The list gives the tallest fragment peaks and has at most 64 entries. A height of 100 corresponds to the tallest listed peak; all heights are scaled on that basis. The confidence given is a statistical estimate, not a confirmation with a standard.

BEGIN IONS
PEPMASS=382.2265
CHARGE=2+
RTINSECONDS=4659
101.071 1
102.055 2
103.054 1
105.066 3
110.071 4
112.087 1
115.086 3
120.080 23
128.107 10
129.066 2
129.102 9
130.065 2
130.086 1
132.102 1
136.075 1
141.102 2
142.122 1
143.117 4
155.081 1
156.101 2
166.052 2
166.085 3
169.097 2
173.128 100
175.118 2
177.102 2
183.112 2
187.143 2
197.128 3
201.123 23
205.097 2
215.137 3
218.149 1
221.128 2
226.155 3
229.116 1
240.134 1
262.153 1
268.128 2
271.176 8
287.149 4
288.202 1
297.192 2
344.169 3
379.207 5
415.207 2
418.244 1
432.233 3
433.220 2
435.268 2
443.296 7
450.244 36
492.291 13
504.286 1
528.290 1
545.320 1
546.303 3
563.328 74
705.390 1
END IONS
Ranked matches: {"SIAGFRL": "99%"}
Molecular formula: C35H58N10O9
Precursor mass error: -0.5 ppm
Backbone bonds with an ion: 5 of 6
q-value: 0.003
Source protein: Large ribosomal subunit protein uL5 (rplE, P12877)
Explained peaks: 132.102: y1, 288.202: y2, 435.268: y3, 492.291: y4, 563.328: y5, 201.123: b2, 271.176: y2-NH3, 418.244: y3-NH3, 546.303: y5-NH3, 183.112: b2-H2O, 173.128: a2, 101.071: AG-CO internal, 129.066: AG internal, 177.102: GF-CO internal, 205.097: GF internal, 432.233: AGFR internal, 112.087: imm(R-NH3), 120.080: imm(F)

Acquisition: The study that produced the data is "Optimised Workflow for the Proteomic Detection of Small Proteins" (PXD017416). The sample was taken from Bacillus subtilis subsp. subtilis str. 168. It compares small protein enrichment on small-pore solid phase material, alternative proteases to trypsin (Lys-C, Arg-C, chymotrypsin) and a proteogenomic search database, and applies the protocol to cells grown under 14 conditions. The sample: strain: 168 trp+; material: cells (intracellular proteins); extract: Lys-C digest; method: Q Exactive, HCD. Protease: trypsin. Frag. method: HCD.